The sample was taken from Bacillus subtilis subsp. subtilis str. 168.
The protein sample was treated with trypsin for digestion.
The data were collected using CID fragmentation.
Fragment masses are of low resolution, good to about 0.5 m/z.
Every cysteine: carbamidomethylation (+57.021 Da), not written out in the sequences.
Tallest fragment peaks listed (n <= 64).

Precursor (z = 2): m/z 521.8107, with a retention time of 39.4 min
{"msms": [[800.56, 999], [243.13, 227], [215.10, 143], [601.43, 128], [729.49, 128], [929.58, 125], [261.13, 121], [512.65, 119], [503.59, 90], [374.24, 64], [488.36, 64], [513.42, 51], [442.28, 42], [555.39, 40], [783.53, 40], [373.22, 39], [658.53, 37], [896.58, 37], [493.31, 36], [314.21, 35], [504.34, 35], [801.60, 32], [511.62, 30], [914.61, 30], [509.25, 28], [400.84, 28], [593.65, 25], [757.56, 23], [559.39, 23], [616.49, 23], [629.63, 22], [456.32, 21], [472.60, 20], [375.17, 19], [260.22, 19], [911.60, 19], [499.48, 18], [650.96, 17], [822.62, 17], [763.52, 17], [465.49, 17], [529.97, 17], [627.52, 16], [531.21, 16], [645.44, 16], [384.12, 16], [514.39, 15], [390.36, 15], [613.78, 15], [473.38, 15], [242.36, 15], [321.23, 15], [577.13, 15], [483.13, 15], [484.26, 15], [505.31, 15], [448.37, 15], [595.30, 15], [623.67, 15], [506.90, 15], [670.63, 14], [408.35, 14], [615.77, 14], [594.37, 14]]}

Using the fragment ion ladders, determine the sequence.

The precursor at m/z 521.8107 with charge 2+ has a neutral mass of 1041.607 Da.

Reading from the C-terminal end, the y series starts at water plus a proton (19.018):
y? 373.22: +354.20 = a stretch that the mass alone does not identify
y? 488.36: +115.14 = D
y? 601.43: +113.07 = L/I
y? 729.49: +128.06 = K/Q
y? 800.56: +71.07 = A
y? 929.58: +129.02 = E
Taking the last y ion from MH+ leaves 113.03 = L/I

b series read N-terminus first; origin at a proton (1.007):
b2 243.13: +242.12 = possibly E + L/I, or K/Q + N (order not shown)
b3 314.21: +71.08 = A
b4 442.28: +128.07 = K/Q
b5 555.39: +113.11 = L/I
b? 896.58: +341.19 = a stretch that the mass alone does not identify
Final b -> MH+ less water: 128.02 = K/Q

From b 896.58, y 373.22 and the neutral mass: 226.18 = possibly E + P, or L/I + L/I (order not shown)

What the steps support is LEA(K/Q)LD[gap 226.18](K/Q); they leave the rest open. Each L may be isoleucine.

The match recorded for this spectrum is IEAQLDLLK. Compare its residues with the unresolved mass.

The gap of 226.18 is LL, calculated 226.168.
The whole peptide comes to 1041.607 Da, against 1041.607 measured.

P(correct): 99%
What each peak is:
- 373.22: y3
- 488.36: y4
- 601.43: y5
- 729.49: y6
- 800.56: y7
- 400.84: y7++
- 929.58: y8
- 243.13: b2
- 314.21: b3
- 442.28: b4
- 555.39: b5
- 896.58: b8
- 456.32: y8-H2O++
- 215.10: a2
- 512.65: p-H2O++
- 801.60: y7 13C